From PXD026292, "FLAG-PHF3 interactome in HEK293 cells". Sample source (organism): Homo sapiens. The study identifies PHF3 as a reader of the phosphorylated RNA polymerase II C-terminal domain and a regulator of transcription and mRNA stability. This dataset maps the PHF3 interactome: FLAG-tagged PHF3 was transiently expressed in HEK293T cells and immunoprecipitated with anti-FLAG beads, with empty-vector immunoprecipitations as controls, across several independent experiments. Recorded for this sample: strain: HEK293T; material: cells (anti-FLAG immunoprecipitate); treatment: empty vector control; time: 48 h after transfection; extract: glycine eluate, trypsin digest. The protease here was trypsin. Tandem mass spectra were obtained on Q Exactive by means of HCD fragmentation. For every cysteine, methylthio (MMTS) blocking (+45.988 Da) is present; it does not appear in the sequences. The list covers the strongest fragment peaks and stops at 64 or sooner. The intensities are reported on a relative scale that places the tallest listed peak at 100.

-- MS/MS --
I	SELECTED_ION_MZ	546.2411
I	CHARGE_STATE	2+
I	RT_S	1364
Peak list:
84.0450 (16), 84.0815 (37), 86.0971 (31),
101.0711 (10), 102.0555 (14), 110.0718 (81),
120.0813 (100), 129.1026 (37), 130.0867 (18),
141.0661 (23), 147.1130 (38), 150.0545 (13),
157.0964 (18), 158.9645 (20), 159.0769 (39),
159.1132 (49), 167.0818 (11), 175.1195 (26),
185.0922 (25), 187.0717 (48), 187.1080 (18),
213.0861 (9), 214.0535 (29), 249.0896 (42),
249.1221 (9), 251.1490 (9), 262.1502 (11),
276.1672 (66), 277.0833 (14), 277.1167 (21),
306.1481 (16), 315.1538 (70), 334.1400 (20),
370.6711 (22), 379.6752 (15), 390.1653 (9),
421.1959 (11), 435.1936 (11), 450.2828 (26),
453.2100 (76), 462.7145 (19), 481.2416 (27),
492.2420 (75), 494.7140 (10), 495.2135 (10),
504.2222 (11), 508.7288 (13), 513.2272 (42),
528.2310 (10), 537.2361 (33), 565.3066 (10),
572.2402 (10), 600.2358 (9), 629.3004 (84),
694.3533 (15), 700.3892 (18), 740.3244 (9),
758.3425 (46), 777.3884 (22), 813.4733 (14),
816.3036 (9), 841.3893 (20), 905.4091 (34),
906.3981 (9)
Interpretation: GEFEHSETR [high]
Mods: none; Molecular formula: C45H66N14O18; Matched intensity: 54%; Bond coverage: 6 of 8; From protein: RNA-binding protein 6 (RBM6, P78332); Residues: 332-340; Species: Homo sapiens; Neutral mass: 1090.468 Da; Residues the ladder does not order: G1-E2, S6-E7
Fragment assignments: 175.1195 = y1 | 276.1672 = y2 | 492.2420 = y4 | 629.3004 = y5 | 315.1538 = y5²⁺ | 758.3425 = y6 | 379.6752 = y6²⁺ | 905.4091 = y7 | 453.2100 = y7²⁺ | 187.0717 = b2 | 334.1400 = b3 | 600.2358 = b5 | 370.6711 = y6-H2O²⁺ | 508.7288 = y8-H2O²⁺ | 159.0769 = a2 | 306.1481 = a3 | 537.2361 = prec-H2O²⁺ | 249.1221 = EF-CO internal | 277.1167 = EF internal | 84.0450 = imm E-H2O | 102.0555 = imm E | 110.0718 = imm H | 120.0813 = imm F